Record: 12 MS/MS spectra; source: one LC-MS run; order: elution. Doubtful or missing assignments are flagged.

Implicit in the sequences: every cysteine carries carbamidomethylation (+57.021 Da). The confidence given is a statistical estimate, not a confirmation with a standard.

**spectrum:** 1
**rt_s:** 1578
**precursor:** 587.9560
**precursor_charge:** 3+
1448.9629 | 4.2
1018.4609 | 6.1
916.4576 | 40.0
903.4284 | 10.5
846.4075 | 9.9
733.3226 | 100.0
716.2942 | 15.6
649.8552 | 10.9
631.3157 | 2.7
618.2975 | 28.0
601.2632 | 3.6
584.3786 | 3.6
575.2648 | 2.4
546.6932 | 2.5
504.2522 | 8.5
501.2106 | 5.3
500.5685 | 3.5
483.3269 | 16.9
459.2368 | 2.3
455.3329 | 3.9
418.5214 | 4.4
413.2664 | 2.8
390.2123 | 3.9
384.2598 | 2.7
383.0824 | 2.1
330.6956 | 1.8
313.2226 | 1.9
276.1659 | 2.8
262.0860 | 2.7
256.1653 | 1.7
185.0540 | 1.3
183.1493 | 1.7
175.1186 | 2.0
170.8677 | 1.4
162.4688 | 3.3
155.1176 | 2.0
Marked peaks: {"y1": 175.1186, "y2": 276.1659, "y3": 390.2123, "y4": 504.2522, "y5": 618.2975, "y6": 733.3226, "y7": 846.4075, "y8": 903.4284, "y9": 1018.4609, "b3": 313.2226, "b4": 384.2598, "b5": 483.3269, "b6": 584.3786, "b9": 916.4576, "y5-NH3": 601.2632, "y6-NH3": 716.2942, "y9-NH3²⁺": 501.2106, "a5": 455.3329, "int(LAA)": 256.1653, "int(TC)": 262.0860}
ID: KLAAVTCN[Deamidated]GIDNNNTR (0.90)

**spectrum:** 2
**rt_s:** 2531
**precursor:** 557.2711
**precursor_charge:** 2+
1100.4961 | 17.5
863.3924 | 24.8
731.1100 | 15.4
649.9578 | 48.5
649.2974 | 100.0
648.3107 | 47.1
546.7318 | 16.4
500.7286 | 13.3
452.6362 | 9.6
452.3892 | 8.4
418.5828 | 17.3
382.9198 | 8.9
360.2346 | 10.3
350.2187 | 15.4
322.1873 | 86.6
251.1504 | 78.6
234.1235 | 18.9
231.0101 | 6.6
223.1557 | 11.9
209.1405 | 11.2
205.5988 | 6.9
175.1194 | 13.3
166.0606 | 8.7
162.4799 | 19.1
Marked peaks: {"y1": 175.1194, "y2": 322.1873, "y5": 649.2974, "y7": 863.3924, "y8²⁺": 500.7286, "b2": 251.1504, "b3": 350.2187, "a2": 223.1557}
ID: LHVDPDN[Deamidated]FR (0.98)

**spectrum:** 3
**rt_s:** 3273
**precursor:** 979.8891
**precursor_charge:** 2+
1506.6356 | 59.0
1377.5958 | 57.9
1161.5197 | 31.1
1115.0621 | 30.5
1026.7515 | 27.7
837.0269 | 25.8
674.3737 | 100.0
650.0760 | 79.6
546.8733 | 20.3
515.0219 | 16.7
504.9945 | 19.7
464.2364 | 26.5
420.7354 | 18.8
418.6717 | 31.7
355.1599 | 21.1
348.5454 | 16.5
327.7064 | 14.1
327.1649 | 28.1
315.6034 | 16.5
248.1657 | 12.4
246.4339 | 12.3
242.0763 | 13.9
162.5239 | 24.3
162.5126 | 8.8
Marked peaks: {"y4": 464.2364, "y6": 674.3737, "y10": 1161.5197, "y12": 1377.5958, "y13": 1506.6356, "b3-H3PO4": 242.0763, "b4-H3PO4": 355.1599}
ID: GDS[Phospho]IESEDENEPISEKT (0.90)

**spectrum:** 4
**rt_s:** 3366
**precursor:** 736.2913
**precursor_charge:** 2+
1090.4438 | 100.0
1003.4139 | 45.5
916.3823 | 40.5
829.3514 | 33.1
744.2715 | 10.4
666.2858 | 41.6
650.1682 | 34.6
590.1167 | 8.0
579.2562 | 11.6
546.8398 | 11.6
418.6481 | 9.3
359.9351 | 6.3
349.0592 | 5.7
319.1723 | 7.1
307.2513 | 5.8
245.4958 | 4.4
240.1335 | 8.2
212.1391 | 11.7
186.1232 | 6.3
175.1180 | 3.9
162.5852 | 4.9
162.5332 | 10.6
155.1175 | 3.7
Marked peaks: {"y1": 175.1180, "y3": 319.1723, "y5": 579.2562, "y6": 666.2858, "y7": 829.3514, "y8": 916.3823, "y9": 1003.4139, "y10": 1090.4438}
ID: TS[Phospho]LSSSYSMEGSR (0.55); alternatively T[Phospho]SLSSSYSMEGSR (0.40)

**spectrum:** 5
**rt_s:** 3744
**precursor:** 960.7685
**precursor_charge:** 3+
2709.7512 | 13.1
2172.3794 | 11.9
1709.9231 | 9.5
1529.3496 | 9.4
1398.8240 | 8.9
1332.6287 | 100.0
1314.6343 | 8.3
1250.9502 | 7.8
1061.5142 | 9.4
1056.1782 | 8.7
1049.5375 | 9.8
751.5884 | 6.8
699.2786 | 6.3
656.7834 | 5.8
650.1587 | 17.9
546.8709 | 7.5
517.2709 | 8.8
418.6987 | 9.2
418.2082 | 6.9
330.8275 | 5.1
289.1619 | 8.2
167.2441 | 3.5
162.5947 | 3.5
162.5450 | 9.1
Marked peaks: {"y2": 289.1619, "y3": 418.2082, "y4": 517.2709, "y9": 1061.5142, "y12": 1332.6287, "y12-H2O": 1314.6343}
ID: DNKPDEFVTEDQEPSSTQSEVVENR via the M+1 peak (0.60)

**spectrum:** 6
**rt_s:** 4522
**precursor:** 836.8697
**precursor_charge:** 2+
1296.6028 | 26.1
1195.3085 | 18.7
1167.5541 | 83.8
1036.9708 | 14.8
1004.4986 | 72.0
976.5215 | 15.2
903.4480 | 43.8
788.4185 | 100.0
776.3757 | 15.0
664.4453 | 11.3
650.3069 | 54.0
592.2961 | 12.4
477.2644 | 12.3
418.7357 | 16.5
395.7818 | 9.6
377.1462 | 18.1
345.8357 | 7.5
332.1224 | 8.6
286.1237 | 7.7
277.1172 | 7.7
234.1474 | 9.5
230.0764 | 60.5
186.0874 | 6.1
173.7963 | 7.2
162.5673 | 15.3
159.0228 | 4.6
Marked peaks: {"y2": 234.1474, "y5": 477.2644, "y6": 592.2961, "y8": 788.4185, "y9": 903.4480, "y10": 1004.4986, "y11": 1167.5541, "y12": 1296.6028, "b2": 230.0764, "b3": 377.1462, "int(FE)": 277.1172}
ID: DNFEYTDPVDGSVSK (0.99)

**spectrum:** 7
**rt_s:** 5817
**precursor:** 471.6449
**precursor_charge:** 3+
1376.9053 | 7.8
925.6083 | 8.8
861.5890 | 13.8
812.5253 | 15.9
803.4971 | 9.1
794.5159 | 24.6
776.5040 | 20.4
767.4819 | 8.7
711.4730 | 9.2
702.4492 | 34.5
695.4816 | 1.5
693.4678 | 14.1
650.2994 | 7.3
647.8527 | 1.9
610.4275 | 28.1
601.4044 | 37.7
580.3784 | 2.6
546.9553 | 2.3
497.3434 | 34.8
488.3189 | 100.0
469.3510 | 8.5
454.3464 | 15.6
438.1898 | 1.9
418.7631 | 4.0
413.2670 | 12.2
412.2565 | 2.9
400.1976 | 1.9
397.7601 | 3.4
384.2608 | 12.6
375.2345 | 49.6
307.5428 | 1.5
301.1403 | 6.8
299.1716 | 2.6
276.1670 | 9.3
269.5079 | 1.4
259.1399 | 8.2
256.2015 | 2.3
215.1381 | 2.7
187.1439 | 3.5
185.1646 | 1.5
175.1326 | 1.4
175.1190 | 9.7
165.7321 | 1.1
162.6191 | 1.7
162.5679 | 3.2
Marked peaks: {"y1": 175.1190, "y2": 276.1670, "y3": 375.2345, "y4": 488.3189, "y5": 601.4044, "y6": 702.4492, "y7": 803.4971, "b2": 256.2015, "b4": 384.2608, "b5": 497.3434, "b6": 610.4275, "b7": 711.4730, "b8": 812.5253, "b9": 925.6083, "y2-NH3": 259.1399, "b7-H2O": 693.4678, "b8-H2O": 794.5159, "b8-H2O²⁺": 397.7601, "a5": 469.3510, "int(LT-CO)": 187.1439, "int(LT)": 215.1381}
ID: LK[Methyl]GAILTTLLVTR (0.85)

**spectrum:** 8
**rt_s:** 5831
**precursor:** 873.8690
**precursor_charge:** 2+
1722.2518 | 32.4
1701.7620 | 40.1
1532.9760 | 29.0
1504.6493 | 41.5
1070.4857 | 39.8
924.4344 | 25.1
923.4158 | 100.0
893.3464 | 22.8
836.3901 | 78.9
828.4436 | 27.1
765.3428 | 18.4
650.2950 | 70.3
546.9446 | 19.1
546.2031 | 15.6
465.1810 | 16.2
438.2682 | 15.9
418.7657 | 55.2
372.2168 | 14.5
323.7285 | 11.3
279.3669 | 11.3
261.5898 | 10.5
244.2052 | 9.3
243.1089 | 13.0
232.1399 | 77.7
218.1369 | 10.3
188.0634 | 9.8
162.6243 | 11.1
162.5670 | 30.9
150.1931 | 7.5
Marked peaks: {"y2": 232.1399, "y8": 836.3901, "y9": 923.4158, "y10": 1070.4857, "y14": 1504.6493, "b2": 243.1089, "b8-H2O": 893.3464}
ID: NQTSDMFSPFASSN[Deamidated]GR (0.85)

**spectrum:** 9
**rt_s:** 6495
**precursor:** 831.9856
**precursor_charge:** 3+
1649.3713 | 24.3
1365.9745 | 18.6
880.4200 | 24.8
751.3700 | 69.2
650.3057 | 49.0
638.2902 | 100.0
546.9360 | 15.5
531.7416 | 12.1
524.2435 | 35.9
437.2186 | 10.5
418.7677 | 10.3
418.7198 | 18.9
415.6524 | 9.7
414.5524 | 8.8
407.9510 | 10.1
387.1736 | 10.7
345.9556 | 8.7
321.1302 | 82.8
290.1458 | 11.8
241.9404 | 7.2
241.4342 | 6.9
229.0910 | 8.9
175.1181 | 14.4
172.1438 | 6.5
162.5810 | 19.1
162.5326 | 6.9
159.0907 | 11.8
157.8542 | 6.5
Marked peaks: {"y1": 175.1181, "y2": 290.1458, "y3": 437.2186, "y4": 524.2435, "y5": 638.2902, "y6": 751.3700, "y7": 880.4200, "b2": 229.0910, "a3": 387.1736, "imm. W": 159.0907}
ID: NNWKDWEDDS[Phospho]DEELNSFDR (0.90)

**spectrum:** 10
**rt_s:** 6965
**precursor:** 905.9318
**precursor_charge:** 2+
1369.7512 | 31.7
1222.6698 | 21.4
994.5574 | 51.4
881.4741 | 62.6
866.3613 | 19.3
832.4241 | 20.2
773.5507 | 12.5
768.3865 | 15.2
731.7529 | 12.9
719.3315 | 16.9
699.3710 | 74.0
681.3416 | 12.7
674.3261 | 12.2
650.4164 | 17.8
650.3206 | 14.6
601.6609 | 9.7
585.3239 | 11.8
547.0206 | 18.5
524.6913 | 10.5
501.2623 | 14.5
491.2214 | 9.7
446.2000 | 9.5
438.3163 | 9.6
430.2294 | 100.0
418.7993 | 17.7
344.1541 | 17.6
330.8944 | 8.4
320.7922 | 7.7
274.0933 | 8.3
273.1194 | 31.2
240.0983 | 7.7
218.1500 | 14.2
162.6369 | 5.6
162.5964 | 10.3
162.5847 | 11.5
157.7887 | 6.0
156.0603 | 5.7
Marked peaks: {"y2": 218.1500, "y4": 430.2294, "y5": 501.2623, "y7": 699.3710, "y8": 866.3613, "b3": 273.1194, "b4": 344.1541, "b5": 491.2214, "b7": 719.3315, "b8": 832.4241, "y8-H3PO4": 768.3865, "y9-H3PO4": 881.4741, "y10-H3PO4": 994.5574, "y12-H3PO4": 1222.6698, "y13-H3PO4": 1369.7512}
ID: SGQAFEVILS[Phospho]PTAPDAK (0.99)

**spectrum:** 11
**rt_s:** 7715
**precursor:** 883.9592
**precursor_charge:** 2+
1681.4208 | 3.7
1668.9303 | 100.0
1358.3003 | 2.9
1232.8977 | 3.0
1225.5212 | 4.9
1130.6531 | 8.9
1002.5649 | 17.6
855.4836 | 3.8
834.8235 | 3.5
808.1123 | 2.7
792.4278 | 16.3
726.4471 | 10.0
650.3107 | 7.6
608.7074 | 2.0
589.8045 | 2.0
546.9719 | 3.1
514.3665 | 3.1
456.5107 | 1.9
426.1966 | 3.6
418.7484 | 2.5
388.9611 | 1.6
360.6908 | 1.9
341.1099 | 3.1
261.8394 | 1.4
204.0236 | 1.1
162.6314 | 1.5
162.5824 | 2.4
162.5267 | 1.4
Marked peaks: {"y4": 514.3665, "y6": 726.4471, "y7": 855.4836, "y8": 1002.5649, "y9": 1130.6531, "b4-H3PO4": 426.1966}
ID: IS[Phospho]QDIKFEPDILLR (0.90)

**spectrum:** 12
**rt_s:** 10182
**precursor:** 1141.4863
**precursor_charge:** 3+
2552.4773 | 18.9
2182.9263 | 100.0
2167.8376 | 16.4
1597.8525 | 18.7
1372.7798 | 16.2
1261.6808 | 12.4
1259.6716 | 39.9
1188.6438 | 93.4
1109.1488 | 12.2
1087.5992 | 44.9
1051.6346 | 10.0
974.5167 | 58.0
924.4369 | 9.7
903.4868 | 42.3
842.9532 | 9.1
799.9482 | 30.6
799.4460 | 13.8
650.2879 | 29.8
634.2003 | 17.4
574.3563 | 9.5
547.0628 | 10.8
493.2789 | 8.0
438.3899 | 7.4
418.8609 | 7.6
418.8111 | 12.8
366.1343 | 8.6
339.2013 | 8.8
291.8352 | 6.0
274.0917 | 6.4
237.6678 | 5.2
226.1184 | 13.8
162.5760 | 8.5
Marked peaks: {"y6": 574.3563, "y9": 903.4868, "y10": 974.5167, "y11": 1087.5992, "y12": 1188.6438, "y13": 1259.6716, "y14": 1372.7798, "y16": 1597.8525, "y16²⁺": 799.4460, "y17²⁺": 842.9532, "b11-H3PO4²⁺": 634.2003, "int(PQ)": 226.1184, "int(PQL)": 339.2013}
ID: HS[Phospho]HMS[Phospho]SSGS[Phospho]INMLESPQLATLADDVTAALAK (0.10); alternatively HS[Phospho]HMSS[Phospho]SGS[Phospho]INMLESPQLATLADDVTAALAK (0.10); alternatively HSHMS[Phospho]S[Phospho]SGS[Phospho]INMLESPQLATLADDVTAALAK (0.10); alternatively HS[Phospho]HMSSS[Phospho]GS[Phospho]INMLESPQLATLADDVTAALAK (0.05)

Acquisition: Species of origin: Carassius carassius. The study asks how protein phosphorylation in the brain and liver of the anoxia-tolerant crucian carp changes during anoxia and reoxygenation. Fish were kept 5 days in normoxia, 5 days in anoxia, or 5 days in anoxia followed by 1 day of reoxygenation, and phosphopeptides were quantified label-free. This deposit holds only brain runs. Sample details: material: brain; extract: phosphopeptides (TiO2 enrichment). The enzyme used for digestion was trypsin. Measured on Q Exactive.